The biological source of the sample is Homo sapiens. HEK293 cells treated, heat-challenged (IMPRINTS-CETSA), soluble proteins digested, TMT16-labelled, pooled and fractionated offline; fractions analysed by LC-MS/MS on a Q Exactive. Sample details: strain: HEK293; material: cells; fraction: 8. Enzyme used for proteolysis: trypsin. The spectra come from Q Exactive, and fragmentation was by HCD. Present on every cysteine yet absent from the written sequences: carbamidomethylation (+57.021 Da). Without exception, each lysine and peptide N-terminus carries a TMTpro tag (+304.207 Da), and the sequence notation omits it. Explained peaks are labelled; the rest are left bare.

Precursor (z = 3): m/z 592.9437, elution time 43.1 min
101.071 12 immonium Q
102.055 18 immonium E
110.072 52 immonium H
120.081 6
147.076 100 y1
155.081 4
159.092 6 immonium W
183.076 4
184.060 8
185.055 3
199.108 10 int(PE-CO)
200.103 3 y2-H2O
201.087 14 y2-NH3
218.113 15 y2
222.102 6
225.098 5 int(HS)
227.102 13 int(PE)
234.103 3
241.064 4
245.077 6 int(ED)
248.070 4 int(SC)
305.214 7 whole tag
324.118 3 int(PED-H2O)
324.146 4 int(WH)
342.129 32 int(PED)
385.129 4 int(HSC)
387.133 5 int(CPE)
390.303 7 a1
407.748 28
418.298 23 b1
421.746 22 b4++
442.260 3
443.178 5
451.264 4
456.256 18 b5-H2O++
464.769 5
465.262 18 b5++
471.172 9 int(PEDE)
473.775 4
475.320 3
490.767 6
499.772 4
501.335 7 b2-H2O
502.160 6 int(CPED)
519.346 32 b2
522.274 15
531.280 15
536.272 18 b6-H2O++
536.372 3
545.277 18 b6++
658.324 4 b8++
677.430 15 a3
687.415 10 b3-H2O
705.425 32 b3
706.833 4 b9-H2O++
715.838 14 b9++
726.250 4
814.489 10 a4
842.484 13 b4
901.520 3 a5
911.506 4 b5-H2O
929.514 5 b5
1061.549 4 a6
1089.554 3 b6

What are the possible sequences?
LTWHSCPEDEAQ (almost certain)

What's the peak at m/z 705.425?
The signal at m/z 705.425 is annotated b3: the first 3 residues (LTW), charge 1+.

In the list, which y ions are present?
y1 and y2.

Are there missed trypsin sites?
Zero.